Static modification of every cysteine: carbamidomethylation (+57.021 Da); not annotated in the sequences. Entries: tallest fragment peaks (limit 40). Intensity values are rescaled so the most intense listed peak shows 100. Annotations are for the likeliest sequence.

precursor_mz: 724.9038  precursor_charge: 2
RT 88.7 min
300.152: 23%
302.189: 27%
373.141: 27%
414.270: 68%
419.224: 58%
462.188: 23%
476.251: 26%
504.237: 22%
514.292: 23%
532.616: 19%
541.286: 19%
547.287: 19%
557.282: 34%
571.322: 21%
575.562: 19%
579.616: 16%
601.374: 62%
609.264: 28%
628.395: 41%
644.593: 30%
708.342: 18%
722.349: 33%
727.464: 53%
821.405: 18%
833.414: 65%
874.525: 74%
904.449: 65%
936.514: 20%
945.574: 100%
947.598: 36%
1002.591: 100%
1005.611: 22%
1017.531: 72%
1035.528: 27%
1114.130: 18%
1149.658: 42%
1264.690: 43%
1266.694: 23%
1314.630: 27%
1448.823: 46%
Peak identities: 945.57 = y9, 1002.59 = y10, 874.53 = y8, 1017.53 = b10-H2O, 414.27 = y4, 904.45 = b9-H2O, 419.22 = internal AFVT, 727.46 = y7, 1264.69 = y12, 1149.66 = y11, 628.40 = y6, 557.28 = b6-H2O, 722.35 = b7, 1035.53 = b10, 300.15 = b3, 504.24 = b5, 821.41 = b8
Best match: LADFGAFVTILPGK (prob. 0.99)
Molecular formula: C70H109N15O18 | Monoisotopic mass: 1447.8075 Da | Mass error: -10.0 ppm | Intensity explained: 58% | Cleavages seen: 8 of 13 | Order not shown by the fragments: L1-A2, T9-I10, L11-K14

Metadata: Enzymatic digestion was performed using trypsin. MS instrument: timsTOF Pro.